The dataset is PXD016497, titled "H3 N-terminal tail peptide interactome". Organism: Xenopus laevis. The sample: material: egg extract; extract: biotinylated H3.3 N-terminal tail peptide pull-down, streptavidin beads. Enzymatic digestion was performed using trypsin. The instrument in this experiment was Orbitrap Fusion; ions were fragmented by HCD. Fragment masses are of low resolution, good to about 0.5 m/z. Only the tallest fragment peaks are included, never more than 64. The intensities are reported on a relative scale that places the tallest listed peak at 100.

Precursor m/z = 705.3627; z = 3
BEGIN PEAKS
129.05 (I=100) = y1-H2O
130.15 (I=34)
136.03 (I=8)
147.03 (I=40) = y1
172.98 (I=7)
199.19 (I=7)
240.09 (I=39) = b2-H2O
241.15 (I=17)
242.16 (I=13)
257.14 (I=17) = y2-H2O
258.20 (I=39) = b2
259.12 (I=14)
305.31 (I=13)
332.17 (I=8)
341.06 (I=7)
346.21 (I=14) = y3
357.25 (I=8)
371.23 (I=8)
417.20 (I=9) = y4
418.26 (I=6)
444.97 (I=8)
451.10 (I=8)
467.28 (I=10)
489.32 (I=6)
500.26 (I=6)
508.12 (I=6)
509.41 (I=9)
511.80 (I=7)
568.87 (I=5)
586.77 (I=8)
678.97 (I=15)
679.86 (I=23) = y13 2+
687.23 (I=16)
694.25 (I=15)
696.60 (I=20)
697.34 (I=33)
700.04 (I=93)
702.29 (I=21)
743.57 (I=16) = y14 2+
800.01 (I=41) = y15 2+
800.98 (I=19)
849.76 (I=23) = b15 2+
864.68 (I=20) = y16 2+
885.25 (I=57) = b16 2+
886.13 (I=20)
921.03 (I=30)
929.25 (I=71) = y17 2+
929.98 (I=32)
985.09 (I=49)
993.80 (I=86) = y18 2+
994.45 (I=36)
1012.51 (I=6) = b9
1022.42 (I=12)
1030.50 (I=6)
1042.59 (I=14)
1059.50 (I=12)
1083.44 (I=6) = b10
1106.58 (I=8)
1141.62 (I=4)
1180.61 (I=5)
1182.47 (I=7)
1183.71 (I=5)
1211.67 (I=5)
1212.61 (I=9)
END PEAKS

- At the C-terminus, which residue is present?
  K, that is, lysine.

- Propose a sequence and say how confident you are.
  {"KEEELQAALARAEEEAAQK": 0.99}

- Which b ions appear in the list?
  b2, b9, b10, b15 and b16.

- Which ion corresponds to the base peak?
  At m/z 129.05 the ion is y1-H2O, which denotes the last residue (K), charge 1+ after loss of water.